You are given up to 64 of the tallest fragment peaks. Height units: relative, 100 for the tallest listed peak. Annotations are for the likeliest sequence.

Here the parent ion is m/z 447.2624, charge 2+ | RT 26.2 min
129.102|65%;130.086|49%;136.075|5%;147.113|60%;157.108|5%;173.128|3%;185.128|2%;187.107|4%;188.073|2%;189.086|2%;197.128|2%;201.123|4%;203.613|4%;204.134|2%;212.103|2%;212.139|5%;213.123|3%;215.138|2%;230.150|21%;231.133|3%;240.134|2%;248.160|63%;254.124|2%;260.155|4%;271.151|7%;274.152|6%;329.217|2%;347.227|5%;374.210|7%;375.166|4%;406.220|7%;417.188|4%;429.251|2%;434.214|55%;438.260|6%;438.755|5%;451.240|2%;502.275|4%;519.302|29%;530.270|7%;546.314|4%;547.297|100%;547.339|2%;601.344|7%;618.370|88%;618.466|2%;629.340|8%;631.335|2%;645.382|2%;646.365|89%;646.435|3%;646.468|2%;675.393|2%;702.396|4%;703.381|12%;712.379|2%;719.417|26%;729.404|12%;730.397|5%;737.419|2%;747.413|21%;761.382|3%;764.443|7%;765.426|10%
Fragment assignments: 147.113: y(1), 248.160: y(2), 347.227: y(3), 737.419: y(6), 271.151: b(2), 434.214: b(3), 547.297: b(4), 274.152: b(4)^2, 646.365: b(5), 747.413: b(6), 374.210: b(6)^2, 129.102: y(1)-H2O, 130.086: y(1)-NH3, 230.150: y(2)-H2O, 231.133: y(2)-NH3, 329.217: y(3)-H2O, 254.124: b(2)-NH3, 417.188: b(3)-NH3, 530.270: b(4)-NH3, 629.340: b(5)-NH3, 729.404: b(6)-H2O, 406.220: a(3), 519.302: a(4), 618.370: a(5), 719.417: a(6), 438.260: parent-H2O^2, 173.128: int VT-CO, 201.123: int VT, 136.075: imm. Y
Leading candidate: RNYLVTK
Posterior probability: 0.99
Alternative assignments: nothing close
Mods: none
Formula: C40H68N12O11
Error: -3.1 ppm
Measured neutral mass: 892.510 Da
Order taken from the database: none

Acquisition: Sample origin: Marchantia polymorpha. Cleavage enzyme: trypsin. Measured on Orbitrap Exploris 480 (HCD).